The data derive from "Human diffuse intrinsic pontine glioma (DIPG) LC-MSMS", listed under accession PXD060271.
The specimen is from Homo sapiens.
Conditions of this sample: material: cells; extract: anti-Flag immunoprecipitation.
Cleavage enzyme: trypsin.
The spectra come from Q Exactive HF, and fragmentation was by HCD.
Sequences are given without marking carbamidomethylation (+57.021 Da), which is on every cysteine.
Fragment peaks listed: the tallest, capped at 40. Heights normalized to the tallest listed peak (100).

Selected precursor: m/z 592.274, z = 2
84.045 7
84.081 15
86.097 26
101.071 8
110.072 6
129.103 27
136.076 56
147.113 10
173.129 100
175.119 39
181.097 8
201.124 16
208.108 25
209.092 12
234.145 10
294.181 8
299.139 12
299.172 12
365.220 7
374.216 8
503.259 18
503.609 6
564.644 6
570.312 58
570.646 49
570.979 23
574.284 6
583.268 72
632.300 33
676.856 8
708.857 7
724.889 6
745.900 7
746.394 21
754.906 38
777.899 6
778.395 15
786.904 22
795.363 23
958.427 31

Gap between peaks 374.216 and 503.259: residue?
The match is glutamate (E): gap 129.043, residue mass 129.043.

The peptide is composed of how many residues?
9 amino acid residues.

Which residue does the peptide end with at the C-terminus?
Arginine, written R.

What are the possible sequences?
QPYYEEQAR 99%

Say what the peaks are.
84.045 is imm. E-H2O, 101.071 is a1, 136.076 is imm. Y, 175.119 is y1, 208.108 is b2-H2O, 209.092 is b2-NH3, 374.216 is y3, 503.259 is y4, 583.268 is precursor-H2O 2+, 632.300 is y5, 795.363 is y6, 958.427 is y7

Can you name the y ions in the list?
y1, y3, y4, y5, y6 and y7.